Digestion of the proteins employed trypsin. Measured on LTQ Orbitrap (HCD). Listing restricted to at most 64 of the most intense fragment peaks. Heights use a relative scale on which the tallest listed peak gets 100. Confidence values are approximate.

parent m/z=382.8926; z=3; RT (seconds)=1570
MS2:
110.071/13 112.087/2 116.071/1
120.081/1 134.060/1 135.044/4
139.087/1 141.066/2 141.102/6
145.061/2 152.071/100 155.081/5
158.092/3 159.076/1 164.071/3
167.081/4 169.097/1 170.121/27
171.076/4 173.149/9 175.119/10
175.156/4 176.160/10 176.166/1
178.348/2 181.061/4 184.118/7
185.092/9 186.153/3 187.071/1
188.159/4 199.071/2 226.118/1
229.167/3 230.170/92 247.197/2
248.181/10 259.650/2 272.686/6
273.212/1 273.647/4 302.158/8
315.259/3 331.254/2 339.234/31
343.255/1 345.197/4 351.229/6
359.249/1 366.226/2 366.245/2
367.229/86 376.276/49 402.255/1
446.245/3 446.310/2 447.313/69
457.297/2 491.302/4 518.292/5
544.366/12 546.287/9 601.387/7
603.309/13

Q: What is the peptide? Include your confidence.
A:
* (tmt)-QGMGPAK(tmt) [fairly confident, 85%]

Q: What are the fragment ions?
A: 226.12 int. GPA; 230.17 tag ion; 272.69 y3++; 359.25 y1-NH3; 376.28 y1; 447.31 y2; 518.29 a3; 544.37 y3; 546.29 b3; 601.39 y4; 603.31 b4

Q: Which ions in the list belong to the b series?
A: b3 and b4.

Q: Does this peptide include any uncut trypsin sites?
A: No.